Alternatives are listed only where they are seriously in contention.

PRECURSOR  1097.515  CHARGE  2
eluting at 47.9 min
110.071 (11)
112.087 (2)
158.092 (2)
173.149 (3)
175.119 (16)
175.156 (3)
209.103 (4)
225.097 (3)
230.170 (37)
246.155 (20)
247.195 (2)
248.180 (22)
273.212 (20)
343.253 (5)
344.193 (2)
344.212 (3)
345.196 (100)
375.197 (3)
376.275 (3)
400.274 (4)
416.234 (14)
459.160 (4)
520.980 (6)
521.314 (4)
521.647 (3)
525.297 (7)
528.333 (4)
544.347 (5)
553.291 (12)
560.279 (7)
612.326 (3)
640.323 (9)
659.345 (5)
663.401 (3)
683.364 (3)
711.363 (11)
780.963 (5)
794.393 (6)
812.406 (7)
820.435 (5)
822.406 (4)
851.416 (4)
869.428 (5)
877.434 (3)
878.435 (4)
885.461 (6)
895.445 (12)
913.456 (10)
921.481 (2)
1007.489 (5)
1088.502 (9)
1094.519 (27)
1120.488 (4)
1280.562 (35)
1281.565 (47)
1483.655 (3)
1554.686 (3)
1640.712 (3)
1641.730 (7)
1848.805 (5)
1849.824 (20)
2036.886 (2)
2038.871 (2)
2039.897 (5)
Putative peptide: [TMT6plex]-N[Deamidated]AHSATTWSGQYVGGAEAR with an M+1 precursor (0.70); [TMT6plex]-N[Deamidated]AHSATTWSGQ[Deamidated]YVGGAEAR (0.15)
Protein's organism: Streptomyces avidinii | Observed mass: 2193.015 Da (M+1 peak)
Fragment assignments, assuming the first: imm(H) (110.071), imm(R-NH3) (112.087), y1-NH3 (158.092), y1 (175.119), internal AH (209.103), internal HS (225.097), whole tag (230.170), y2 (246.155), b1 (345.196), y3 (375.197), b2 (416.234), a3 (525.297), b3 (553.291), y6 (560.279), a4 (612.326), b4 (640.323), y7 (659.345), a5 (683.364), b5 (711.363), b6-H2O (794.393), b6 (812.406), y8 (822.406), a7 (885.461), b7-H2O (895.445), b7 (913.456), y10 (1007.489), y11 (1094.519)

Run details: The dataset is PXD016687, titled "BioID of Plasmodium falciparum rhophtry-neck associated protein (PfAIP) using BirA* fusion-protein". Sample: Plasmodium falciparum. Conditions of this sample: material: schizont-infected erythrocytes; genotype: PfAIP-2xFKBP-GFP with mCherry-FRB-BirA* ligase; extract: streptavidin enrichment of biotinylated proteins; method: TMT labelling, nanoLC-MS/MS Q Exactive Plus, positive DDA; mixed samples: rapalog-treated and untreated. Protein digestion was performed with trypsin.